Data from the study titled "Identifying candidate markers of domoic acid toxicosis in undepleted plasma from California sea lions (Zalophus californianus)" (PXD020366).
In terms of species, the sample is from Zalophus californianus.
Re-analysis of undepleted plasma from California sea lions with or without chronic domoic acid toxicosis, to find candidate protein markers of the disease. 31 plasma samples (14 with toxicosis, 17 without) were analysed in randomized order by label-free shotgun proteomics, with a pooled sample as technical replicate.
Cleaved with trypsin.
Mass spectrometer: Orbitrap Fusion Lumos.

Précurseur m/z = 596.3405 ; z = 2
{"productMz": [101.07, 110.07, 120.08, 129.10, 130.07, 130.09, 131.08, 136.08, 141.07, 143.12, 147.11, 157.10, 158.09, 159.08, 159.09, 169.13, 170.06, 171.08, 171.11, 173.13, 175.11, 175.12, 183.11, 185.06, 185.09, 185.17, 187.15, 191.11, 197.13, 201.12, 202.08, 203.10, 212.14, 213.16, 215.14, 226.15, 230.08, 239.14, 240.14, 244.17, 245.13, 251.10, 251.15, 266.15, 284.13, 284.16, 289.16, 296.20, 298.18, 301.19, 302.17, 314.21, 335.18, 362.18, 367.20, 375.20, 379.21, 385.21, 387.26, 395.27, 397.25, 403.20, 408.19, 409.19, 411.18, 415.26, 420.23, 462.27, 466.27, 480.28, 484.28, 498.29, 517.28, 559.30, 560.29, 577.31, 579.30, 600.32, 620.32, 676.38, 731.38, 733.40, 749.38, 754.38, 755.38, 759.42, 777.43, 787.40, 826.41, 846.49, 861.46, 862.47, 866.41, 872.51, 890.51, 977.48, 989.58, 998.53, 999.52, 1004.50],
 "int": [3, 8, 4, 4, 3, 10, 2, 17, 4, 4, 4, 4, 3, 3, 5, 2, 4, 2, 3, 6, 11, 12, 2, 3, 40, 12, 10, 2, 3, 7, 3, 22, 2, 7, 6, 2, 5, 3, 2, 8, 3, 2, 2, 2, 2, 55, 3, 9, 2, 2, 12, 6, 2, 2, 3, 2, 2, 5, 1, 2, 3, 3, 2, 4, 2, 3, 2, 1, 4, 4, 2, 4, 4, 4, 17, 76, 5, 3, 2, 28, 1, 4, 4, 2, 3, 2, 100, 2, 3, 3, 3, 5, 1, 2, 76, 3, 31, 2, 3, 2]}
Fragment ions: F immonium = 120.08; int TG-CO = 131.08; int TG-H2O = 141.07; y(1)-NH3 = 158.09; int TG = 159.08; int VP-CO = 169.13; int TV-CO = 173.13; a(2) = 175.11; y(1) = 175.12; int TV-H2O = 183.11; b(2)-H2O = 185.09; int VI-CO = 185.17; int IT-CO = 187.15; int VP = 197.13; int TV = 201.12; b(2) = 203.10; int VI = 213.16; int IT = 215.14; b(3)-H2O = 284.16; y(5)^2+ = 289.16; int TVI-H2O = 296.20; int TVP = 298.18; b(3) = 302.17; int TVI = 314.21; y(3)-NH3 = 362.18; y(3) = 379.21; a(4) = 387.26; b(4)-H2O = 397.25; b(4) = 415.26; b(5)-H2O = 498.29; y(5)-H2O = 559.30; y(5)-NH3 = 560.29; y(5) = 577.31; y(6) = 676.38; y(7)-H2O = 759.42; y(7) = 777.43; y(8)-H2O = 872.51; y(8) = 890.51; y(9) = 989.58
Likeliest peptide: TTVITVPTGFR
Match confidence: 0.99
Monoisotopic mass: 1190.6659 Da
Precursor error: +0.4 ppm
Share of listed intensity explained: 74%
From protein: Complement C1r subcomponent (C1R, A0A6J2D1F9)